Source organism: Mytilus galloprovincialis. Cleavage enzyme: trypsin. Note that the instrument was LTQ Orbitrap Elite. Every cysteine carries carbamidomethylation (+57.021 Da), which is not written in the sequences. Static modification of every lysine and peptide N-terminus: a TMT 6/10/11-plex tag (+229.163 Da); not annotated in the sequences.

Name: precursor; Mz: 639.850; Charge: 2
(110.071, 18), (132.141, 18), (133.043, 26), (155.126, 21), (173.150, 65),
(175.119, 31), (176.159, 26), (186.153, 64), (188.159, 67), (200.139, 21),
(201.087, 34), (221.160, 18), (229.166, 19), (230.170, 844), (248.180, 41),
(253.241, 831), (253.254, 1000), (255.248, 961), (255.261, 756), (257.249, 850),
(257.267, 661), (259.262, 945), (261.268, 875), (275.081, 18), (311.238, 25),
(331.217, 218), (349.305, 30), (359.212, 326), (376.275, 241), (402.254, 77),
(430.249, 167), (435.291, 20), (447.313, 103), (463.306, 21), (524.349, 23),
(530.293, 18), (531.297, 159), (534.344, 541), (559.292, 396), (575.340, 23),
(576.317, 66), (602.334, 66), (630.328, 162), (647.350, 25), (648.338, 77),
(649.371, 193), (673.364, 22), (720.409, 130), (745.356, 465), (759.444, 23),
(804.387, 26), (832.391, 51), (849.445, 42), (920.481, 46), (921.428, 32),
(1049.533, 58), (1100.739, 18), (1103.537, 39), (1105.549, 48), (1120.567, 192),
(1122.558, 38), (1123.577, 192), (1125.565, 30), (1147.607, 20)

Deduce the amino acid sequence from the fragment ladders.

The precursor ion (m/z 639.850, charge 2+) has a neutral mass of 1277.685 Da.

Beginning at water plus a proton (19.018), read the y ions from the C-terminus:
y1 376.275: +357.257 = K(+229.16)
y2 447.313: +71.038 = A
y3 534.344: +87.031 = S
y4 649.371: +115.027 = perhaps D
y5 720.409: +71.038 = A
y6 849.445: +129.036 = E
y7 920.481: +71.036 = A
MH+ - last y ion: 358.21 = E with the terminal +229.16

With a proton (1.007) as the starting point, the b ladder from the N-terminus reads:
b1 359.212: +358.205 = E with the terminal +229.16
b2 430.249: +71.037 = A
b3 559.292: +129.043 = E
b4 630.328: +71.036 = A
b5 745.356: +115.028 = perhaps D
b6 832.391: +87.035 = S
From the last b ion to the whole peptide (MH+, less water): 428.29 = possibly A + K(+229.16) (order not shown)

Combined: EAEA<gap 115.028>SAK. These steps give only the mass of each gap.

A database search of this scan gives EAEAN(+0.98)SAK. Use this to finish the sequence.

115.028 = N(+0.98) (calculated 115.027)
Calculated mass 1277.687 Da; observed 1277.685 Da.

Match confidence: near certain, 99%
Fragment annotation: 230.170 tag ion, 331.217 a1, 359.212 b1, 376.275 y1, 402.254 a2, 430.249 b2, 447.313 y2, 531.297 a3, 534.344 y3, 559.292 b3, 602.334 a4, 630.328 b4, 649.371 y4, 720.409 y5, 745.356 b5, 804.387 a6, 832.391 b6, 849.445 y6, 920.481 y7